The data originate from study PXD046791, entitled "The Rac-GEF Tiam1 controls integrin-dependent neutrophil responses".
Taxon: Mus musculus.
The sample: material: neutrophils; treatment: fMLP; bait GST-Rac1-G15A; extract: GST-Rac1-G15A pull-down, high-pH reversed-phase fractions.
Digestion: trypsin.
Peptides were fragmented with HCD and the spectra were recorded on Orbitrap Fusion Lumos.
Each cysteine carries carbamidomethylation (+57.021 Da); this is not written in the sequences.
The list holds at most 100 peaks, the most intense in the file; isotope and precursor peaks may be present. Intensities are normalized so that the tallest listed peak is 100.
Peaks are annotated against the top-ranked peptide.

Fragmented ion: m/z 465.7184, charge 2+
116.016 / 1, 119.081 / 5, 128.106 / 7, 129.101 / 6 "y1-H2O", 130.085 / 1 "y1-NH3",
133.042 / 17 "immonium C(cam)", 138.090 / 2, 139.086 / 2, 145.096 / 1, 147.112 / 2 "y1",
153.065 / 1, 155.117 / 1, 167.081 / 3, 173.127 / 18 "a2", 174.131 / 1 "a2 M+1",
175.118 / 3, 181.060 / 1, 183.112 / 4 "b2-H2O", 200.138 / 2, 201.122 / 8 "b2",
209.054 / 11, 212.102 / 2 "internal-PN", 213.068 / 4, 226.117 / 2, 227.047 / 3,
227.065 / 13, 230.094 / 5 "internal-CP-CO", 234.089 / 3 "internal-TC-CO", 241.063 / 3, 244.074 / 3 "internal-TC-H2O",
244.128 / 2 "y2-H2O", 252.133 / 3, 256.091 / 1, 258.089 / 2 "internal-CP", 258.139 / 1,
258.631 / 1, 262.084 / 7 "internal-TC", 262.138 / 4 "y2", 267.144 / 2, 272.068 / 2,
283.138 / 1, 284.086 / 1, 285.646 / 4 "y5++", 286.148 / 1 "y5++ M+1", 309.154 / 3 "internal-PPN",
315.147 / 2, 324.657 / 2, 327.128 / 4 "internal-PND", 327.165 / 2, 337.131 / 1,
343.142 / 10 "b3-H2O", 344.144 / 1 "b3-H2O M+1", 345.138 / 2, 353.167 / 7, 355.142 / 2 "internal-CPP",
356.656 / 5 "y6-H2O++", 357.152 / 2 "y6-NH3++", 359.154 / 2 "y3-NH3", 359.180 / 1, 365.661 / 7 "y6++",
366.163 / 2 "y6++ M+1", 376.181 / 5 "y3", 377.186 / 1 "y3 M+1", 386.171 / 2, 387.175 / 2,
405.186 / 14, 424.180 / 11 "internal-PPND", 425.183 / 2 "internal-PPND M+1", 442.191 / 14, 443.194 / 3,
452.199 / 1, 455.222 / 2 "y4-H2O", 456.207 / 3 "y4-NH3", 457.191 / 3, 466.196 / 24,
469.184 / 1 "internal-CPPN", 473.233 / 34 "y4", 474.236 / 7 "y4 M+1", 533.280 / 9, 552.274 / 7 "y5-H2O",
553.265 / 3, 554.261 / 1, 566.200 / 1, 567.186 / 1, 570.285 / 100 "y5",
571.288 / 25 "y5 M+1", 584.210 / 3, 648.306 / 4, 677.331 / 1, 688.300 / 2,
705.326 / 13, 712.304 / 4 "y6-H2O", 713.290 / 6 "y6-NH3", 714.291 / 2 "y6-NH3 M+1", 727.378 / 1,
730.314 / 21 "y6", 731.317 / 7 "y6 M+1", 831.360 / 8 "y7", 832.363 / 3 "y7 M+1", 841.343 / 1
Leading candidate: VTCPPNDK, probability 99%
Calculated mass: 929.4277 Da | Mass error: -5.8 ppm | Explained intensity: 66% | From protein: Myeloperoxidase (Mpo, P11247) | Position in protein: 139-146 | Protein's organism: Mus musculus | Measured neutral mass: 929.422 Da | Order taken from the database: none